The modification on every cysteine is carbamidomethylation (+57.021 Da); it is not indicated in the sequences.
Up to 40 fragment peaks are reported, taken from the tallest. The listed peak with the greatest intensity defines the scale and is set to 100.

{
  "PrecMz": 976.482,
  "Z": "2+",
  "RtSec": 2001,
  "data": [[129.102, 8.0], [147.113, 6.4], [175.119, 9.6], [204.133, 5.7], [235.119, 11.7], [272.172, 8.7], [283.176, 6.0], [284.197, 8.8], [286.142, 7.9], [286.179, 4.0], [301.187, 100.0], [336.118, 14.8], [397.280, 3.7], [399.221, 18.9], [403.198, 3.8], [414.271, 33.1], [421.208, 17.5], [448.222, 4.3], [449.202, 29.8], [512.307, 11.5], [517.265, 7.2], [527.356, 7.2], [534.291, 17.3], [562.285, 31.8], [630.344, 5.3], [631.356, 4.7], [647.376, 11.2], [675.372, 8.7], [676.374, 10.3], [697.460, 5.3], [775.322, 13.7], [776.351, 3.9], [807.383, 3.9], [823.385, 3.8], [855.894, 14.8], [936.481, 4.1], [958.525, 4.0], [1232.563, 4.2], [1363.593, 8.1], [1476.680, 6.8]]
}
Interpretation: IKPHLMSQELPDDWDK
Probability: 90%
Modified residues: none
Chemical formula: C87H134N22O27S
Share of listed intensity explained: 14%
Bond coverage: 8 of 15
Observed mass: 1950.949 Da
Order not fixed by the main ion series: I1-K2, S7-L10, P11-D13, W14-D15
Peak annotations: y1 = 147.113, y3 = 448.222, y6 = 775.322, y10 = 1232.563, y11 = 1363.593, y12 = 1476.680, y13++ = 807.383, y14++ = 855.894, y1-H2O = 129.102

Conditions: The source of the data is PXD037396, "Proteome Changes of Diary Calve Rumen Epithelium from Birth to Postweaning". Sample source (organism): Bos taurus. Sample details: strain: Holstein; material: rumen epithelium. Proteins were subjected to digestion with trypsin. Measured on Q Exactive HF (HCD).